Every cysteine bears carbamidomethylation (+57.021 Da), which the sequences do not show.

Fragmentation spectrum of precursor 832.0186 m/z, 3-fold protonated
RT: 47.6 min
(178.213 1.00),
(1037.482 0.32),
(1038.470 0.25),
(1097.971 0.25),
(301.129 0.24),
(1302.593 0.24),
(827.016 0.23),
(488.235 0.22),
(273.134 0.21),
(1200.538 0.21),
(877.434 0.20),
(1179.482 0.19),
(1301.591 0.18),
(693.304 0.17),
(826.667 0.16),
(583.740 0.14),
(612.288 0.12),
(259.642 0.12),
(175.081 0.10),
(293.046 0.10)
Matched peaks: {"488.235": "y4+", "877.434": "y7+ +FNK", "1037.482": "y8+ +C", "1200.538": "y9+ +Y", "1301.591": "y10+ +T", "301.129": "b2+ +HY", "273.134": "a2+", "1302.593": "y10+ M+1"}
ID: HYCGK(gg)CCLTYCFNKPEDK, fairly confident
Share of listed intensity explained: 39%
Cleavages seen: 6 of 17
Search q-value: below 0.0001
Source protein: Ubiquitin-ribosomal protein eS31 fusion protein (RPS27A, P62979)
Residues: 139-156

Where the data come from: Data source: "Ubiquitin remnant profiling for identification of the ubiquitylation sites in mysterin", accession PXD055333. Organism(s): Homo sapiens. Conditions of this sample: strain: HEK293T; material: cells; genotype: mysterin RING finger mutant (H4014N) overexpression; extract: K-ε-GG ubiquitin remnant peptide enrichment. The sample was digested using trypsin. Instrument: Orbitrap Fusion Lumos, HCD.